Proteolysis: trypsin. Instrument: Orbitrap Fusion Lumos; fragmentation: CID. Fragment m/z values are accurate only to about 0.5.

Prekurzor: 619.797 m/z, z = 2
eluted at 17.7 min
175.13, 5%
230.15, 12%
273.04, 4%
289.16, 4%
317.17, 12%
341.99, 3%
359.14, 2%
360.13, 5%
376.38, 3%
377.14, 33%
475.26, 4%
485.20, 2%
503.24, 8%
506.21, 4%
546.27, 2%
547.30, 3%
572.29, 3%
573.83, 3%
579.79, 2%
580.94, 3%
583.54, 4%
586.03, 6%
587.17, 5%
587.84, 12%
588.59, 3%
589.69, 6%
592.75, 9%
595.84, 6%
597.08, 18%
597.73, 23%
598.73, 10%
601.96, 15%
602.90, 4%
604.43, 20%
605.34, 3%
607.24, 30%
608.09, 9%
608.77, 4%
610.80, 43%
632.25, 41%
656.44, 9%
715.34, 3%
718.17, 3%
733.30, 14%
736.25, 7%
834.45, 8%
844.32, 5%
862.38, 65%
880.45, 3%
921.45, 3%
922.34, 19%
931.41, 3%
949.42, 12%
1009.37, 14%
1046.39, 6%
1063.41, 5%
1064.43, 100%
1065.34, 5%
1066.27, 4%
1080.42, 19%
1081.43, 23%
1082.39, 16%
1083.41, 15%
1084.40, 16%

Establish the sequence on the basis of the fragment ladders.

Precursor (2+) at m/z 619.797: neutral mass 1237.579 Da.

y ladder (C-terminus first), start = water + proton (19.018):
y1 175.13: +156.11 = R
y3 377.14: +202.01 = a mass that would fit A + M, or D + S, or T + T
y4 506.21: +129.07 = E
y5 607.24: +101.03 = T
y6 736.25: +129.01 = E
y7 922.34: +186.09 = W
The whole peptide (MH+) lies 316.25 above the last y ion, matching S with the terminal +229.16

b ladder as read from the N-terminus, with a proton (1.007) as the base:
b1 317.17: +316.16 = S with the terminal +229.16
b2 503.24: +186.07 = W
b3 632.25: +129.01 = E
b4 733.30: +101.05 = T
b5 862.38: +129.08 = E
b6 949.42: +87.04 = S
b7 1064.43: +115.01 = D
Gap from the last b ion to MH+ - H2O: 156.15 = R

[TMT6plex]-SWETESDR, calculated mass 1237.578 Da, is the peptide that was matched.

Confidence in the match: secure
Assigned peaks:
- y1, 175.13
- y3, 377.14
- y4, 506.21
- y5, 607.24
- y6, 736.25
- y7, 922.34
- b1, 317.17
- b2, 503.24
- b3, 632.25
- b4, 733.30
- b5, 862.38
- b6, 949.42
- b7, 1064.43
- y2-NH3, 273.04
- y3-H2O, 359.14
- y3-NH3, 360.13
- y6-H2O, 718.17
- b2-H2O, 485.20
- b4-H2O, 715.34
- b5-H2O, 844.32
- b6-H2O, 931.41
- b7-H2O, 1046.39
- a1, 289.16
- a2, 475.26
- a3, 604.43
- a6, 921.45
- precursor-H2O++, 610.80
- y5 iso1, 608.09
- b7 iso1, 1065.34